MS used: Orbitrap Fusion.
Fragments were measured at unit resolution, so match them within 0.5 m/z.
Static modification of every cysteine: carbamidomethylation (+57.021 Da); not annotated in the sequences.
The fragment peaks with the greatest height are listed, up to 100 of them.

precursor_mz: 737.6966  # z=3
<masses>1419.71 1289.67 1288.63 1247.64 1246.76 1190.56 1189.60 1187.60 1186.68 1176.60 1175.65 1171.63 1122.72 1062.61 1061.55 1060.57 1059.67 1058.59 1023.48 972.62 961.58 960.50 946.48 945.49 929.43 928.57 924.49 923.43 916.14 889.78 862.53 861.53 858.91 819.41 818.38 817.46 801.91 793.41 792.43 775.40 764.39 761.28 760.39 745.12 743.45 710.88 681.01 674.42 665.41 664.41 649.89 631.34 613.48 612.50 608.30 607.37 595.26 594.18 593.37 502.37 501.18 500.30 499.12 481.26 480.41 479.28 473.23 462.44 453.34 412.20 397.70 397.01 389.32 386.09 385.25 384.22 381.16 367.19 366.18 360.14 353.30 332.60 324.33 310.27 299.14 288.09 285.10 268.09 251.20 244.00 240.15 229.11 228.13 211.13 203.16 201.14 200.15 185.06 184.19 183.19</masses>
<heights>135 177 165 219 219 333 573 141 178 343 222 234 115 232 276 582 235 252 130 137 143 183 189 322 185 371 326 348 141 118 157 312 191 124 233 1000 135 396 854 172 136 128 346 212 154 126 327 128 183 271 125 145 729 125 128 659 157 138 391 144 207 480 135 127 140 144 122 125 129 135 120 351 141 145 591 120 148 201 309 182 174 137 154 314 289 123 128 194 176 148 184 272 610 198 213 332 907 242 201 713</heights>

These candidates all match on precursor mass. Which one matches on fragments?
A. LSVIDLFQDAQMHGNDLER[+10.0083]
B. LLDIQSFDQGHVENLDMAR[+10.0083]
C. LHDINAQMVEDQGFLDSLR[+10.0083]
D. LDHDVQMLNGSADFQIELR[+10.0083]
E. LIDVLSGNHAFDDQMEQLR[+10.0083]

Choose C, LHDINAQMVEDQGFLDSLR[+10.0083]. Series b and y, matched ions: 3 for A, 6 for B, 26 for C, 7 for D and 3 for E.

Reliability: 99%
Peaks accounted for: y(1) at 185.06, b(4)(2+) at 240.15, b(2) at 251.20, b(3) at 366.18, y(3) at 385.25, y(3) iso1 at 386.09, b(7)(2+) at 397.01, b(8)(2+) at 462.44, y(8)(2+) at 473.23, b(4) at 479.28, y(4) at 500.30, y(4) iso1 at 501.18, b(5) at 593.37, b(5) iso1 at 594.18, y(5) at 613.48, b(6) at 664.41, y(6)-NH3 at 743.45, y(6) at 760.39, y(6) iso1 at 761.28, a(7) at 764.39, b(7)-NH3 at 775.40, b(7) at 792.43, b(7) iso1 at 793.41, y(7) at 817.46, y(7) iso1 at 818.38, b(8) or y(16)(2+) at 923.43, y(8) at 945.49, y(8) iso1 at 946.48, y(9) at 1060.57, y(9) iso1 at 1061.55, y(10) at 1189.60, y(10) iso1 at 1190.56, y(11) at 1288.63, y(12) at 1419.71